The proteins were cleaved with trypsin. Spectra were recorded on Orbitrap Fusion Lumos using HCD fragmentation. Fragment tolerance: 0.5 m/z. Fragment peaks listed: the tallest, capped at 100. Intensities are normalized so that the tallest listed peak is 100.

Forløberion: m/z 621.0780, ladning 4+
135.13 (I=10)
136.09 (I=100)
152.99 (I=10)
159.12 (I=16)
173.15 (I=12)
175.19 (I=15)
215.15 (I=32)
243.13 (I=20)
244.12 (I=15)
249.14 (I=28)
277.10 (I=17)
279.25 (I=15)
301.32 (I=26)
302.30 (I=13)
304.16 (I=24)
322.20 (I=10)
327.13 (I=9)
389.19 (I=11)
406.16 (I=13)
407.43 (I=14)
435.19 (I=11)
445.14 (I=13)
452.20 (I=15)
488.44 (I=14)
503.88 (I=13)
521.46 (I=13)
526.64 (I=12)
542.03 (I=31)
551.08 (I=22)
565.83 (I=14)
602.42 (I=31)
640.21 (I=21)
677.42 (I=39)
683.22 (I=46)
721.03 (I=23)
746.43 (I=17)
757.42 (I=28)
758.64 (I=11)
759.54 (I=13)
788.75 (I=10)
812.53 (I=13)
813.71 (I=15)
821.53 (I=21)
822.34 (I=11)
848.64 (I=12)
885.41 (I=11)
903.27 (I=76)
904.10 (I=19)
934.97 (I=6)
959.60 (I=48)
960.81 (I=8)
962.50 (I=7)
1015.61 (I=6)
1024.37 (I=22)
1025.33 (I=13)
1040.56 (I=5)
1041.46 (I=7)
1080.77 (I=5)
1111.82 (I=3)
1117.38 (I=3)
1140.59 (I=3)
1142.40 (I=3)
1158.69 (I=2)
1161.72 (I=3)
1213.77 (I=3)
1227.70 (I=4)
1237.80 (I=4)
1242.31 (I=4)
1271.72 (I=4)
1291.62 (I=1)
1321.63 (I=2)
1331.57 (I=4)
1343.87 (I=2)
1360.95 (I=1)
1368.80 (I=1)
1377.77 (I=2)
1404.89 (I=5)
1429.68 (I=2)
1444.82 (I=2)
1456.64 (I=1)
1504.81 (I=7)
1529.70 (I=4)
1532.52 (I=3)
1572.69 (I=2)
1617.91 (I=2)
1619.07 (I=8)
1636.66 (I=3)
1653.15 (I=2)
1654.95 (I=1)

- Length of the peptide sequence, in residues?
  21 residues.

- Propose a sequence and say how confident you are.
  ASYLEIYQEEIRDLLSKEPGK (99%)

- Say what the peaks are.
  136.09 Y immonium
903.27 y15++
959.60 y16++
683.22 y17+++
677.42 b6
602.42 y15+++
757.42 y13++
301.32 y3
304.16 b3-H2O
721.03 y18+++
1024.37 y17++
821.53 y14++
640.21 y16+++
159.12 b2
812.53 y14-H2O++ or a7
435.19 b4
322.20 b3
962.50 b16++
1080.77 y18++
1237.80 y11-H2O

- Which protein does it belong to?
  Kinesin-like protein KIF3C (Kif3c, O35066), residues 143 to 163.

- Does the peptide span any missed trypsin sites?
  2, after R12 and K17.

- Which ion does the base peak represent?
  mz=136.09; ion=Y immonium; description=the immonium ion of tyrosine